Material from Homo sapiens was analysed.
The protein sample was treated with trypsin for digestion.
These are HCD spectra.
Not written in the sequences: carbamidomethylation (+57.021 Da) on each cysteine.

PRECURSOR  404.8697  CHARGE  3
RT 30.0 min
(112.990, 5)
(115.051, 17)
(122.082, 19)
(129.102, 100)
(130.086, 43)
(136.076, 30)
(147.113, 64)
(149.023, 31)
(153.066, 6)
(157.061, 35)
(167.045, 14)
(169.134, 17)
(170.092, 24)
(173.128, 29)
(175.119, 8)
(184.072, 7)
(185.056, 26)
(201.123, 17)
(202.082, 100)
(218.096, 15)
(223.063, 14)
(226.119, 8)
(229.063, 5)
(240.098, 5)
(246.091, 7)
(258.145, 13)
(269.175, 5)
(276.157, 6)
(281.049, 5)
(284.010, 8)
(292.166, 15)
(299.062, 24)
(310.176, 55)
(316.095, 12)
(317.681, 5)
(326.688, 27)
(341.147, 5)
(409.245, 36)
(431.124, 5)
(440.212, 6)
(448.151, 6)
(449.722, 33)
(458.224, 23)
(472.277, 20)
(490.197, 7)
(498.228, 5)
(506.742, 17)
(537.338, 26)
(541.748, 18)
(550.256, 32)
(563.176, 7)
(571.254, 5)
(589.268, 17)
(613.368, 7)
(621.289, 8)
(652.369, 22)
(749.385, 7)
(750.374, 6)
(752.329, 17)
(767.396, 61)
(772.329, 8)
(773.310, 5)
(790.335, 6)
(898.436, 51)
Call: ISNMDDKVYK
Chance of being right: 0.99
Could also be: -
Mods: none | Formula: C52H85N13O18S | Matched intensity: 68% | Bonds covered: 9 of 9 | Source protein: Uncharacterized protein C3orf20 (C3orf20, Q8ND61) | Protein positions: 527-536 | Residues the ladder does not order: none
Marked peaks:
(112.990, 5) "?"
(115.051, 17) "?"
(122.082, 19) "?"
(129.102, 100) "y1-18"
(130.086, 43) "y1-17"
(136.076, 30) "imm. Y"
(147.113, 64) "y1"
(149.023, 31) "?"
(153.066, 6) "?"
(157.061, 35) "?"
(167.045, 14) "?"
(169.134, 17) "?"
(170.092, 24) "?"
(173.128, 29) "a2"
(175.119, 8) "?"
(184.072, 7) "int SN-18"
(185.056, 26) "?"
(201.123, 17) "b2"
(202.082, 100) "int SN"
(218.096, 15) "int NM-28"
(223.063, 14) "?"
(226.119, 8) "?"
(229.063, 5) "?"
(240.098, 5) "?"
(246.091, 7) "int NM"
(258.145, 13) "?"
(269.175, 5) "y4(2+)"
(276.157, 6) "?"
(281.049, 5) "?"
(284.010, 8) "?"
(292.166, 15) "y2-18"
(299.062, 24) "?"
(310.176, 55) "y2"
(316.095, 12) "?"
(317.681, 5) "y5-18(2+)"
(326.688, 27) "y5(2+)"
(341.147, 5) "?"
(409.245, 36) "y3"
(431.124, 5) "?"
(440.212, 6) "?"
(448.151, 6) "int SNMD"
(449.722, 33) "y7(2+)"
(458.224, 23) "int DDKV"
(472.277, 20) "?"
(490.197, 7) "int MDDK"
(498.228, 5) "y8-17(2+)"
(506.742, 17) "y8(2+)"
(537.338, 26) "y4"
(541.748, 18) "y9-17(2+)"
(550.256, 32) "y9(2+)"
(563.176, 7) "?"
(571.254, 5) "?"
(589.268, 17) "?"
(613.368, 7) "?"
(621.289, 8) "?"
(652.369, 22) "y5"
(749.385, 7) "y6-18"
(750.374, 6) "y6-17"
(752.329, 17) "?"
(767.396, 61) "y6"
(772.329, 8) "?"
(773.310, 5) "?"
(790.335, 6) "?"
(898.436, 51) "y7"